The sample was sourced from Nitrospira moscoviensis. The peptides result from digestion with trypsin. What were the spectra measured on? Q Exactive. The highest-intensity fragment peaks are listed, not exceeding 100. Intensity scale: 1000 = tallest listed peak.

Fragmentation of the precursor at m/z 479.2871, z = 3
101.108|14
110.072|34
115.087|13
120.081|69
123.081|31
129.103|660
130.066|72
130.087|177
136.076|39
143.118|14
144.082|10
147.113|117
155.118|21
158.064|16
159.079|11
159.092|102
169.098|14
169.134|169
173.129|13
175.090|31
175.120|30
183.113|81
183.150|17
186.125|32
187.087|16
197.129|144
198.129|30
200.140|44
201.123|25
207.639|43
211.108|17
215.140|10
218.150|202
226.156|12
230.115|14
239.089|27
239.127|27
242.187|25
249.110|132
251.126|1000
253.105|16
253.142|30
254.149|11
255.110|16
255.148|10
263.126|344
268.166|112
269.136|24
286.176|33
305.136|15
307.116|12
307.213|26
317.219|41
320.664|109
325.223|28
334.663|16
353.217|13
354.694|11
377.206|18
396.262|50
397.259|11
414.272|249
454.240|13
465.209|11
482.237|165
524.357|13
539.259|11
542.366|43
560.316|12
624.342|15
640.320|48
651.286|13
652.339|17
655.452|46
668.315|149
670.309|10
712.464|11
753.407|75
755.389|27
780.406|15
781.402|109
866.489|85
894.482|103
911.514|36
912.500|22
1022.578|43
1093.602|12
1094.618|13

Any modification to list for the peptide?
Yes, specifically cyclisation to pyroglutamate on the N-terminus.

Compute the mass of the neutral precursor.
Applying (m/z − 1.00728) × 3 yields 1434.839 Da.

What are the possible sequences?
#1 [Gln->pyro-Glu]-QVDRWILKPVAK - 0.99

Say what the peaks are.
immonium K (101.108); y(1)-H2O (129.103); y(1)-NH3 (130.087); y(1) (147.113); immonium W (159.092); a(2) (183.113); y(2)-H2O (200.140); y(2)-NH3 (201.123); y(4)++ (207.639); b(2) (211.108); y(2) (218.150); internal PVA (268.166); y(3) (317.219); internal KPV (325.223); b(5)++ (334.663); y(4)-H2O (396.262); y(4) (414.272); a(4) (454.240); b(4)-NH3 (465.209); b(4) (482.237); y(5) (542.366); b(9)++ (560.316); a(5) (640.320); b(5)-NH3 (651.286); y(6) (655.452); b(5) (668.315); a(6) (753.407); b(6) (781.402); a(7) (866.489); b(7) (894.482); b(8) (1022.578)